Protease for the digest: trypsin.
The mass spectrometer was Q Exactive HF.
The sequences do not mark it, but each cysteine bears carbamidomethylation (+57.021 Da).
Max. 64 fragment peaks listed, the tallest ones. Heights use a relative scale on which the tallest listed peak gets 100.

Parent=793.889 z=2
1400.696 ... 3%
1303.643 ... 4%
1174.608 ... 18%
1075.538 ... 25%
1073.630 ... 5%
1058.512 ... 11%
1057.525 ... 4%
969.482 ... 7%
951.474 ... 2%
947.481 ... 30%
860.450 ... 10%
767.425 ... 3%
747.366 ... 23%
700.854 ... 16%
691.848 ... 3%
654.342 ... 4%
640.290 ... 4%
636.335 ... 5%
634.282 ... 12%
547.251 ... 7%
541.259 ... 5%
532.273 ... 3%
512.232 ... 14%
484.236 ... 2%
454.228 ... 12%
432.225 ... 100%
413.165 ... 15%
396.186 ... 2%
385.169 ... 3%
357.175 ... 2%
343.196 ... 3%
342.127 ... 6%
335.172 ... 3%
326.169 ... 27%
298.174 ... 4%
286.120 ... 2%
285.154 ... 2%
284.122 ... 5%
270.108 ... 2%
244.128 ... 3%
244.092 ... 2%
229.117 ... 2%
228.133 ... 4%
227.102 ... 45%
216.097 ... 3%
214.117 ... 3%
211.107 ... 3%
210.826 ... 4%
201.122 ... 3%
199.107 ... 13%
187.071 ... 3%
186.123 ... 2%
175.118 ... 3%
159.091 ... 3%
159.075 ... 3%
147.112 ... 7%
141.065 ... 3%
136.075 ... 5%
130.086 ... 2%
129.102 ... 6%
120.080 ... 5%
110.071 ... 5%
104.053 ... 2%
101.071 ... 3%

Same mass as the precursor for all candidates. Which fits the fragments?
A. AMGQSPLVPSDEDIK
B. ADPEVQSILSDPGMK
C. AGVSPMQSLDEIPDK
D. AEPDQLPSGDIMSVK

B, peptide ADPEVQSILSDPGMK.

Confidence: confident, 99%
Assignments: 101.071 (immonium Q); 104.053 (immonium M); 129.102 (y1-H2O); 130.086 (y1-NH3); 147.112 (y1); 159.075 (a2); 187.071 (b2); 199.107 (int. PE-CO); 201.122 (int. SI); 211.107 (int. EV-H2O); 216.097 (int. QS); 227.102 (int. PE); 228.133 (int. VQ); 229.117 (int. EV); 270.108 (int. DPG); 284.122 (b3); 286.120 (int. PGM); 326.169 (int. PEV); 335.172 (y3); 342.127 (int. DPE); 357.175 (int. EVQ); 385.169 (a4); 413.165 (b4); 432.225 (y4); 454.228 (int. PEVQ); 484.236 (a5); 512.232 (b5); 541.259 (int. PEVQS); 547.251 (y5); 634.282 (y6); 640.290 (b6); 654.342 (int. PEVQSI); 691.848 (y13-H2O^2); 700.854 (y13^2); 747.366 (y7); 860.450 (y8); 947.481 (y9); 1057.525 (y10-H2O); 1058.512 (y10-NH3); 1075.538 (y10); 1174.608 (y11); 1303.643 (y12); 1400.696 (y13)